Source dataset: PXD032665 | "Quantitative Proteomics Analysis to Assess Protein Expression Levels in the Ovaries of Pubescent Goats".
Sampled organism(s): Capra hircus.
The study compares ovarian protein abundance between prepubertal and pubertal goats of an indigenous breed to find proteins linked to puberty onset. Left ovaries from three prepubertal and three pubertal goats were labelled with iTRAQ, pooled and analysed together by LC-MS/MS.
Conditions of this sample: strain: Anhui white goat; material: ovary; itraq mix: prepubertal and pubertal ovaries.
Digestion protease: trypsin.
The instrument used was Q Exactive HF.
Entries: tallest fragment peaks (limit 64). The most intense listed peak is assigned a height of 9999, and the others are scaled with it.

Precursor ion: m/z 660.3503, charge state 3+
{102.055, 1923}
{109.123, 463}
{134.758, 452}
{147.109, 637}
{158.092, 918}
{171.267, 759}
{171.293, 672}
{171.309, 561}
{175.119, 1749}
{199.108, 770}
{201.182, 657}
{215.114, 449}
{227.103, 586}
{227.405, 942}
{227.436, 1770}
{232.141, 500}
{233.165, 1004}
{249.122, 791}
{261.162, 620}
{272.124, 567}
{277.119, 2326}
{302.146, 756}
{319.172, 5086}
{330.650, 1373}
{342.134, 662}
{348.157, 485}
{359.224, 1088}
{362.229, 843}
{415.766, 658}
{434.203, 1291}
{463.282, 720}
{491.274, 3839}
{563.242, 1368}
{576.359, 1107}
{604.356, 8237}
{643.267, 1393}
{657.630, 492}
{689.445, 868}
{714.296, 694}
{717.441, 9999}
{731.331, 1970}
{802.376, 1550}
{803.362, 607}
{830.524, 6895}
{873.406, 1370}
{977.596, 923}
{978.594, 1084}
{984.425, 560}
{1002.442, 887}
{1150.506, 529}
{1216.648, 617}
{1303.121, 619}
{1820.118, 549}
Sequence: [+304.2054]-GELLLFEAAAPEDSGR [0.99]
Modified residues: an iTRAQ 8-plex tag on the N-terminus | Molecular formula: C80[13C]7H139N22[15N]O29 | Precursor mass error: -1.2 ppm | Explained intensity: 82% | Backbone bonds with an ion: 15 of 15 | Observed mass: 1978.029 Da
Fragment matches: 102.055 immonium E, 158.092 y1-NH3, 175.119 y1, 199.108 internal PE-CO, 215.114 y2-NH3, 227.103 internal PE, 232.141 y2, 249.122 internal FE-CO, 272.124 internal EAA, 277.119 internal FE, 302.146 y3-NH3, 319.172 y3, 330.650 y6++, 348.157 internal FEA, 362.229 b1, 434.203 y4, 463.282 a2, 491.274 b2, 563.242 y5, 576.359 a3, 604.356 b3, 643.267 y6-NH3, 689.445 a4, 714.296 y7-NH3, 717.441 b4, 731.331 y7, 802.376 y8, 830.524 b5, 873.406 y9, 977.596 b6, 978.594 b6 13C, 984.425 y10-H2O, 1002.442 y10